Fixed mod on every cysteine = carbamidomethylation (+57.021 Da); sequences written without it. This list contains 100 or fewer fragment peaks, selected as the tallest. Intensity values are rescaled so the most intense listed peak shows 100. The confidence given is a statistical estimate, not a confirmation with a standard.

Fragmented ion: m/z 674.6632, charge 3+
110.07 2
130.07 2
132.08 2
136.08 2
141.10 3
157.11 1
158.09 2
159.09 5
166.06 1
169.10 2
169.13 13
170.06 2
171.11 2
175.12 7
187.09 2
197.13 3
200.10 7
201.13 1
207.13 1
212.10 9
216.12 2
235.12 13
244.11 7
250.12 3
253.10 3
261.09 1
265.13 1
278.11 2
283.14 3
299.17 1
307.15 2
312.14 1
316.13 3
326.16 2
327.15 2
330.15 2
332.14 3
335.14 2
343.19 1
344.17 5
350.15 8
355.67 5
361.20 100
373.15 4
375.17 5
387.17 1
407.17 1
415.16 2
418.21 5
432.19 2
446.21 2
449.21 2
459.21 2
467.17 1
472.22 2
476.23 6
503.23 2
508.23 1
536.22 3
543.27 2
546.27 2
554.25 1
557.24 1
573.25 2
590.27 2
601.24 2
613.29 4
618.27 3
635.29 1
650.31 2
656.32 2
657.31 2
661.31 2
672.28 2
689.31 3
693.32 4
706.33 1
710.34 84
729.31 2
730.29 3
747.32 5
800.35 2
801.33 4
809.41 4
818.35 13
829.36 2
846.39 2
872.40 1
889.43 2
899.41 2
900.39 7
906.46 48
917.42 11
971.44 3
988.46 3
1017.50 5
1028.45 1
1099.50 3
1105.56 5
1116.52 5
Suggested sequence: APNYGWEVAQPVPHDWR
Confidence in the match: 99%
Modified residues: none
Chemical formula: C94H128N26O25
Calculated monoisotopic mass: 2020.9544 Da
Precursor error: +6.6 ppm
Intensity explained: 89%
Backbone bonds with an ion: 15 of 16
Neutral mass: 2020.968 Da
Matched peaks: 361.20 = y(2) | 710.34 = y(5) | 906.46 = y(7) | 235.12 = internal PH | 169.13 = internal PV-CO | 818.35 = b(7) | 917.42 = b(8) | 212.10 = internal PN | 350.15 = internal PHD | 200.10 = internal AQ | 175.12 = y(1) | 900.39 = b(8)-NH3 | 244.11 = internal GW | 476.23 = y(3) | 159.09 = imm W | 375.17 = internal PNY | 355.67 = y(5) 2+ | 1105.56 = y(9) | 418.21 = a(4) | 1116.52 = b(10) | 344.17 = y(2)-NH3 | 747.32 = internal PNYGWE | 1017.50 = y(8)-NH3 | 373.15 = internal GWE | 801.33 = b(7)-NH3 | 613.29 = y(4) | 693.32 = y(5)-NH3 | 809.41 = y(6) | 689.31 = b(6) | 316.13 = internal WE | 141.10 = a(2) | 536.22 = internal YGWE | 250.12 = internal NY-CO | 283.14 = b(3) | 253.10 = internal HD | 618.27 = internal PNYGW | 197.13 = internal PV | 1099.50 = b(10)-NH3 | 988.46 = b(9) | 971.44 = b(9)-NH3 | 889.43 = y(7)-NH3 | 307.15 = y(4) 2+ | 800.35 = b(7)-H2O | 110.07 = imm H | 672.28 = b(6)-NH3 | 278.11 = internal NY | 446.21 = b(4) | 216.12 = internal GW-CO | 136.08 = imm Y | 661.31 = a(6) | 472.22 = internal GWEV | 899.41 = b(8)-H2O | 546.27 = internal PVPHD | 449.21 = internal VPHD | 171.11 = internal VA | 169.10 = b(2) | 158.09 = y(1)-NH3 | 503.23 = b(5) | 432.19 = internal PNYG | 335.14 = internal NYG | 157.11 = y(1)-H2O | 299.17 = internal VAQ | 265.13 = b(3)-H2O | 207.13 = internal PH-CO | 343.19 = y(2)-H2O | 407.17 = internal YGW

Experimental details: Material from Homo sapiens was analysed. Which fragmentation method? HCD.